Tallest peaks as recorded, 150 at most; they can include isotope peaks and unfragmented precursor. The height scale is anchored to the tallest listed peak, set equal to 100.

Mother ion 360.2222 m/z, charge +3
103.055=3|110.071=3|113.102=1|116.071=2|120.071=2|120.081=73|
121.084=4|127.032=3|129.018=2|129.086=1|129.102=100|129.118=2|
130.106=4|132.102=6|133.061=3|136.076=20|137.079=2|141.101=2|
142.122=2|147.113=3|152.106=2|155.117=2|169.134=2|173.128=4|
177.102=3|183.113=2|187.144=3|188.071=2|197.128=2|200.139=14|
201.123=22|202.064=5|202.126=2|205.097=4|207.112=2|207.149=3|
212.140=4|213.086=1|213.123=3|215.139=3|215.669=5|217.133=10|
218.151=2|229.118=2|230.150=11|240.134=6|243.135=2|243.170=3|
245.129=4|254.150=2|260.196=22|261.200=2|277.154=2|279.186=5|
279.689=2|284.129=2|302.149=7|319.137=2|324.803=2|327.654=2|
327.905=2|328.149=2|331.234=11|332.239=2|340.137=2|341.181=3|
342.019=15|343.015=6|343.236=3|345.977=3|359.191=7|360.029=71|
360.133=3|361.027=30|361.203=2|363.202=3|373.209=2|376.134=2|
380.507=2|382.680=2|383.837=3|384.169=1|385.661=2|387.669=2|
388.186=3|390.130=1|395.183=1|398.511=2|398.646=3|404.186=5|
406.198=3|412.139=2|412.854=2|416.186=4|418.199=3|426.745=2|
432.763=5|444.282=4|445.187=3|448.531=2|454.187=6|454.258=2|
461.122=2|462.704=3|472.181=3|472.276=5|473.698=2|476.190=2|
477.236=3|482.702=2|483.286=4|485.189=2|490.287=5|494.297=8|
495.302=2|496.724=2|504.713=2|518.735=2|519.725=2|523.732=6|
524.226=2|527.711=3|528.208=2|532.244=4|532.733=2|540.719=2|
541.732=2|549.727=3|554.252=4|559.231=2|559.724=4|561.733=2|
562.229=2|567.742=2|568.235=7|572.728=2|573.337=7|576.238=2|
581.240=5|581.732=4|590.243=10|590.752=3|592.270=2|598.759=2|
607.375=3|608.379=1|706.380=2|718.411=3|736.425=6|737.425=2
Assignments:
132.10: y_1
136.08: imm. Y
137.08: imm. Y 13C
187.14: a_2
197.13: b_2-H2O
215.14: b_2
243.17: y_2-NH3
260.20: y_2
261.20: y_2 13C
331.23: y_3
332.24: y_3 13C
343.24: b_3
432.76: y_7²⁺
444.28: a_4
472.28: b_4
483.29: y_8²⁺
494.30: y_4
495.30: y_4 13C
718.41: y_6-H2O
736.43: y_6
737.43: y_6 13C
Rank 1: LTKEIYAKL, probability 99%
Monoisotopic mass: 1077.6434 Da | Bonds covered: 8 of 8 | Measured neutral mass: 1077.645 Da | Order not shown by the fragments: none

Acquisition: The specimen is from Siniperca chuatsi. Recorded for this sample: material: fermented fish (Chouguiyu); treatment: spontaneous fermentation; time: 8 days fermentation; extract: peptide extract (0.01 M HCl, ethanol deproteinised). These are peptides measured without any protease digest. Precursors were fragmented using HCD; instrument: Q Exactive HF.